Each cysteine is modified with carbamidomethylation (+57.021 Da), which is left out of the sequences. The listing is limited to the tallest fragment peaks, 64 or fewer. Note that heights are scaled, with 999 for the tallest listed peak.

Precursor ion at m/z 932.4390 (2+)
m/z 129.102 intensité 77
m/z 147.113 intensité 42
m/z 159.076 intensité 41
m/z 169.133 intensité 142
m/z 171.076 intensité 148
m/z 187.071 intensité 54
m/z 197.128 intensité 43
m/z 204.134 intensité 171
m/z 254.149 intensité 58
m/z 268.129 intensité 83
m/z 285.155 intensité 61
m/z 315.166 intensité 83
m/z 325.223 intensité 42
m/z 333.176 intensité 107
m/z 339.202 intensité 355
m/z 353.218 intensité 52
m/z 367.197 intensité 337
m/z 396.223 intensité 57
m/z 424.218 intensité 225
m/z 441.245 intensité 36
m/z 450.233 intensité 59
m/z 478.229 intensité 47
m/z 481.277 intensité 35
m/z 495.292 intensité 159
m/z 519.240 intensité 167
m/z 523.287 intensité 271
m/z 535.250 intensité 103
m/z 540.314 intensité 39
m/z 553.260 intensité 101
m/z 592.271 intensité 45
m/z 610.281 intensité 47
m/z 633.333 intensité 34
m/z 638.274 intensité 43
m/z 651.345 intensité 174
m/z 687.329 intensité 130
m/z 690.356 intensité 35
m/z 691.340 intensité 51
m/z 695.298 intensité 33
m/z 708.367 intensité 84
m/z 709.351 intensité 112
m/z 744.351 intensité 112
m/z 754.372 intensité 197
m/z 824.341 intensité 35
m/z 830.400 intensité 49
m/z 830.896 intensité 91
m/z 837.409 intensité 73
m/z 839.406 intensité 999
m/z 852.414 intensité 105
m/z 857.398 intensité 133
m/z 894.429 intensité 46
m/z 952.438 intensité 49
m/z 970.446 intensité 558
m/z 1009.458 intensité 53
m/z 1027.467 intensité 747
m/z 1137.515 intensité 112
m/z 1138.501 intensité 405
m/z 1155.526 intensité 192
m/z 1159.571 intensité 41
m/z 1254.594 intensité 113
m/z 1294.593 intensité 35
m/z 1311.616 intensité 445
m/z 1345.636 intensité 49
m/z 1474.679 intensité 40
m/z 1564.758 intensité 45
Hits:
#1 GEP(ox)GPVGVQGP(ox)P(ox)GPAGEEGK | highly likely, 90%
Modified residues: oxidation on P3, oxidation on P11 and oxidation on P12
Formula: C78H122N22O31
Intensity explained: 84%
Cleavages seen: 15 of 19
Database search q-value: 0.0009
Protein match: Collagen alpha-1(I) chain (COL1A1, P02452)
Precursor neutral mass: 1862.863 Da
Residues the ladder does not order: G1-E2, P5-V6, P14-A15, G16-E17
Assigned peaks:
mz,ion
147.113,y1
204.134,y2
333.176,y3
519.240,y5
687.329,y7
744.351,y8
857.398,y9
970.446,y10
1027.467,y11
1155.526,y12
1254.594,y13
1311.616,y14
754.372,y16++
1564.758,y17
839.406,y18++
187.071,b2
553.260,b6
610.281,b7
709.351,b8
837.409,b9
894.429,b10
1345.636,b15
129.102,y1-H2O
315.166,y3-H2O
952.438,y10-H2O
1009.458,y11-H2O
1137.515,y12-H2O
1138.501,y12-NH3
1294.593,y14-NH3
830.400,y18-H2O++
830.896,y18-NH3++
535.250,b6-H2O
592.271,b7-H2O
691.340,b8-H2O
159.076,a2
169.133,PV-CO internal
171.076,P(ox)G internal
197.128,PV internal
254.149,GPV internal
268.129,P(ox)GP internal
285.155,GVQ internal
353.218,PVGV internal
367.197,P(ox)GPV internal
424.218,P(ox)GPVG internal
481.277,PVGVQ internal
523.287,P(ox)GPVGV internal

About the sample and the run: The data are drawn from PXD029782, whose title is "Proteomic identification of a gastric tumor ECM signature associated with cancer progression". Source species: Homo sapiens. The sample: material: normal distant gastric mucosa ECM (decellularized); clinical group: gastric adenocarcinoma patient. Protein cleavage by trypsin. Spectra were acquired by HCD fragmentation; the instrument was Q Exactive.